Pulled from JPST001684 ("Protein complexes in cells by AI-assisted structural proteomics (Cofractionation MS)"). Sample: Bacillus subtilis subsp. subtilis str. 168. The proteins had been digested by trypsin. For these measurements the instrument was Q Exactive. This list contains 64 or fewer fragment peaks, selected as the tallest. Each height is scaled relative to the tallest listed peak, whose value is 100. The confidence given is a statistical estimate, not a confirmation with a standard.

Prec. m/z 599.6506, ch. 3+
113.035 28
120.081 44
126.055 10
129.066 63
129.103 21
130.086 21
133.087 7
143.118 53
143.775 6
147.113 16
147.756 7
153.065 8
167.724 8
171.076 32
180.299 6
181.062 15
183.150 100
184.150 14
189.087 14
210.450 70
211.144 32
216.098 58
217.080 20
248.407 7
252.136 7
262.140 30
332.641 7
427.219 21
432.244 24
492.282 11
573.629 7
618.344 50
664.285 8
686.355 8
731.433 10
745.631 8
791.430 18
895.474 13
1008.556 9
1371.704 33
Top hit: TNPITDFLAAISVGIDK + a sodium ion in place of a proton (+21.982 Da) (site open) (probable, 90%)
Source protein: Ribonuclease PH (rph, P28619)
Protein positions: 152-168
Precursor neutral mass: 1795.930 Da
Identified fragments:
120.08,imm F
129.10,y1-H2O
130.09,y1-NH3
147.11,y1
216.10,b2
262.14,y2
432.24,y4
618.34,y6
664.29,b6
686.36,y13(2+)
731.43,y7
791.43,y15(2+)
1371.70,y13